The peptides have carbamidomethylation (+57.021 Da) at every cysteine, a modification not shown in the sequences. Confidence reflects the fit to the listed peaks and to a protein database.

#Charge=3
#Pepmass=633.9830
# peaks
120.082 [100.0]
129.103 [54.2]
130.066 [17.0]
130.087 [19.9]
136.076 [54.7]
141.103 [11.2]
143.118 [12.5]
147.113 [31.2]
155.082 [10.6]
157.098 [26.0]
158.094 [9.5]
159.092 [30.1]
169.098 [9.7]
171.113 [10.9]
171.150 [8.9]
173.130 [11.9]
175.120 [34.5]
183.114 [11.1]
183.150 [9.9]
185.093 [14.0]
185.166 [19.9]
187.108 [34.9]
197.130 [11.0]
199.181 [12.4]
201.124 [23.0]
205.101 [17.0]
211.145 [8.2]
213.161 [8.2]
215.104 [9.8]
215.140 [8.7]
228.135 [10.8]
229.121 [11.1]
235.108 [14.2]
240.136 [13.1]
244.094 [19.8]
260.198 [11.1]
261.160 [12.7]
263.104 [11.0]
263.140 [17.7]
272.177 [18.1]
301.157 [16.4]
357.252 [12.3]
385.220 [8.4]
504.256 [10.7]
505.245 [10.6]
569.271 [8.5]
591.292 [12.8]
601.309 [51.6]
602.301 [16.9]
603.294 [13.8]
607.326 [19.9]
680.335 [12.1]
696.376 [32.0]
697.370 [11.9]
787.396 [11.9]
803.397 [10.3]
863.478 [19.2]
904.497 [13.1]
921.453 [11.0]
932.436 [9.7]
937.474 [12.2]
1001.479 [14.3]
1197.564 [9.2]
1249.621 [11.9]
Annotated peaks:
y1-18	129.103
y1-17	130.087
y1	147.113
W immonium	159.092
b3-18	240.136
y3	385.220
y6	696.376
y9-64	937.474
y9	1001.479
Call: GSIWIDQVSAM(+15.99)PVDTHK
Est. probability: 0.90
Alternative assignments: none
Precursor mass error: +4.0 ppm
Matched intensity: 19%
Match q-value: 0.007
Order not fixed by the main ion series: G1-V8, S9-M11, P12-D14, T15-H16

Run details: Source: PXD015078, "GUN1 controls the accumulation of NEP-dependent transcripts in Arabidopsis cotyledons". Species of origin: Arabidopsis thaliana. Conditions of this sample: strain: Col-0; genotype: wild type; material: seedlings (cotyledons); treatment: lincomycin; time: 6 days after sowing; extract: soluble protein fraction. The digesting enzyme was trypsin. Acquired on Q Exactive.